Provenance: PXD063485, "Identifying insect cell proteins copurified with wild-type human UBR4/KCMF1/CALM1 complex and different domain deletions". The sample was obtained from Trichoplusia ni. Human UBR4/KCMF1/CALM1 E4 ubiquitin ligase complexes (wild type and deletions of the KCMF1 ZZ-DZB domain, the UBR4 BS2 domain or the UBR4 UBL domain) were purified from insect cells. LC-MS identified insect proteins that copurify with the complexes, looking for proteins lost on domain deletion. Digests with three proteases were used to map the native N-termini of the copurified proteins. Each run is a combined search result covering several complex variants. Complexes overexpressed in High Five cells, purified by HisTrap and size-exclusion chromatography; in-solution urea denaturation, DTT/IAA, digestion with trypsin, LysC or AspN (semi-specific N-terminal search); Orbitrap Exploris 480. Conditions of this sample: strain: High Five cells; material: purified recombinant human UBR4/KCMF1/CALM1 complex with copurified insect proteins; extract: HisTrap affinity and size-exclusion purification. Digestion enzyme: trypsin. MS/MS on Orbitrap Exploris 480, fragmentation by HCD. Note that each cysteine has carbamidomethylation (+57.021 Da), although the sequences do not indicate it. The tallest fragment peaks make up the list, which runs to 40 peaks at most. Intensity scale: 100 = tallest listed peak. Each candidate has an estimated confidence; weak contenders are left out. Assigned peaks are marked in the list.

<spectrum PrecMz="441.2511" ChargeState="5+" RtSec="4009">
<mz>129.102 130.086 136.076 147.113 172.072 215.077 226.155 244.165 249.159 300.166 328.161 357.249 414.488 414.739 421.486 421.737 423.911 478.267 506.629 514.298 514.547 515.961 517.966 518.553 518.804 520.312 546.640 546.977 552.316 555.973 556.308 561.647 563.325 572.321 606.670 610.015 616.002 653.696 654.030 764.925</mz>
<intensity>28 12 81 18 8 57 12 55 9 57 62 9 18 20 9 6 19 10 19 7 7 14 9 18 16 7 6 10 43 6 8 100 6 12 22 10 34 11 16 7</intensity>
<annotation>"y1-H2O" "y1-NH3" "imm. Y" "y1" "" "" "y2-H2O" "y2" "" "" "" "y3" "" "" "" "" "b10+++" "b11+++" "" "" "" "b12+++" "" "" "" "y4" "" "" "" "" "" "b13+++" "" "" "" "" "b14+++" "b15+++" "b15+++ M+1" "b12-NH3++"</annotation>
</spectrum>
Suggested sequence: MQRTIVIRRDYLHYLPK
Assignment confidence: strong, 90%
Alternative assignments: n/a
Monoisotopic mass: 2201.2255 Da
Bond coverage: 7 of 16
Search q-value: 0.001
Source protein: Small ribosomal subunit protein uS17 (LOC113499276, A0A7E5W4F0)
Organism: Trichoplusia ni
Observed mass: 2201.219 Da